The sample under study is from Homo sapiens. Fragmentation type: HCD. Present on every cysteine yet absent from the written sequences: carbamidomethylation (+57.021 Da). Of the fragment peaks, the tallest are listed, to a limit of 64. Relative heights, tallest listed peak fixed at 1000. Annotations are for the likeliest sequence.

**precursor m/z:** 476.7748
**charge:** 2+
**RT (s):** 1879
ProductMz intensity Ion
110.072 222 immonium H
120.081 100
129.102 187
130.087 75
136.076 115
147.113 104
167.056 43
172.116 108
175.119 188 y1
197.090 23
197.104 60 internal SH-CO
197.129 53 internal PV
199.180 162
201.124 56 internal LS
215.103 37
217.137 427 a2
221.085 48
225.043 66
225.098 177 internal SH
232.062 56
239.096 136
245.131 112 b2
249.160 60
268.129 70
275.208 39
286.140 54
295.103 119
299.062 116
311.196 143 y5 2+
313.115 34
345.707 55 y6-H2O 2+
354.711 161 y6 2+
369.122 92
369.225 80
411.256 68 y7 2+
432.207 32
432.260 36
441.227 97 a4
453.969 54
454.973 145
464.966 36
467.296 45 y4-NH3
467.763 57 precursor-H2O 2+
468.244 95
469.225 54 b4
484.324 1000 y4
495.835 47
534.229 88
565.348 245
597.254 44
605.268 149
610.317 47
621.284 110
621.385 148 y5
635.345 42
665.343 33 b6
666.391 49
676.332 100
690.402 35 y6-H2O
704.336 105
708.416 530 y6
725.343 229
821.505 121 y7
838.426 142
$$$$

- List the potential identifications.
  MLSHPVIR (confidence 99%)

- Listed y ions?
  y1, y4, y5, y6 and y7.

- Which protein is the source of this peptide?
  E3 ubiquitin-protein ligase HUWE1 (HUWE1, Q7Z6Z7), residues 3437 to 3444.

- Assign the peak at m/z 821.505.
  You are looking at y7 at m/z 821.505, which corresponds to the last 7 residues (LSHPVIR), charge 1+.

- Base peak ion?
  That's y4 at m/z 484.324, in other words the last 4 residues (PVIR), charge 1+.